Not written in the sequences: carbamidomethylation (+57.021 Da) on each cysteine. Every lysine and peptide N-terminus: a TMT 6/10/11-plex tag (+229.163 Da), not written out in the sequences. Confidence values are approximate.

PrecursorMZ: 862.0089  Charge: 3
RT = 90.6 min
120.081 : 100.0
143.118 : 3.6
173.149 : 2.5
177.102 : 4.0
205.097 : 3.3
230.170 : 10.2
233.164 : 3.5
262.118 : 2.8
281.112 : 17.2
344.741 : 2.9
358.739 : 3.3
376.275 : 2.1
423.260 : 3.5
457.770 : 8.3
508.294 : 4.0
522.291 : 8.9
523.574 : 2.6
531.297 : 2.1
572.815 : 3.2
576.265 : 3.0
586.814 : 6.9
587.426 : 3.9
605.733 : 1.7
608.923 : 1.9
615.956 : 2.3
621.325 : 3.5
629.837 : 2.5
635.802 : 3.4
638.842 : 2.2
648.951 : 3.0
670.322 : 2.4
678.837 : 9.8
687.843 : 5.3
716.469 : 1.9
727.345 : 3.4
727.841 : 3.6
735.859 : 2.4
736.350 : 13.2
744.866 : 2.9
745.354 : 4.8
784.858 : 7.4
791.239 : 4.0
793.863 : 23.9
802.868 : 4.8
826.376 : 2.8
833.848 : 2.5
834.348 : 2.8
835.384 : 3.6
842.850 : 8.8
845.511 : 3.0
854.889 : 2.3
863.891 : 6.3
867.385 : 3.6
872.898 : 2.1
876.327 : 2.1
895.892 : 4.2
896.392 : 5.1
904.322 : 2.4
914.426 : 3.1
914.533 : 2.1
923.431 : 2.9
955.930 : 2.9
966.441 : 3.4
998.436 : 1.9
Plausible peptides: {"KEES[Phospho]EES[Phospho]DDDM[Oxidation]GFGLFD": 0.99}
Modifications: phosphorylation on S4, phosphorylation on S7 and oxidation on M11; Calculated mass: 2583.0055 Da; Precursor mass error: -0.2 ppm; Bonds covered: 5 of 16; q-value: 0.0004; Measured neutral mass: 2583.005 Da
Marked peaks: 120.081: Imm-F; 177.102: internal GF-CO; 205.097: internal GF; 230.170: whole tag; 262.118: internal GFG; 281.112: y2; 358.739: b2(2+); 423.260: b3(2+); 457.770: b4-H3PO4(2+); 522.291: b5-H3PO4(2+); 586.814: b6-H3PO4(2+); 587.426: b1; 635.802: b6(2+); 716.469: b2; 842.850: b10-H3PO4(2+); 845.511: b3; 914.533: b4-H3PO4

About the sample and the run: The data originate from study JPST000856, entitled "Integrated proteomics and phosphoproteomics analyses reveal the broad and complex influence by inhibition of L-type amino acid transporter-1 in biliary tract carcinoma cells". Taxonomy: Homo sapiens. The sample: strain: HuCCT1; material: biliary tract cancer cells; extract: IMAC phosphopeptide enrichment. Digested with trypsin. Instrument | Q Exactive.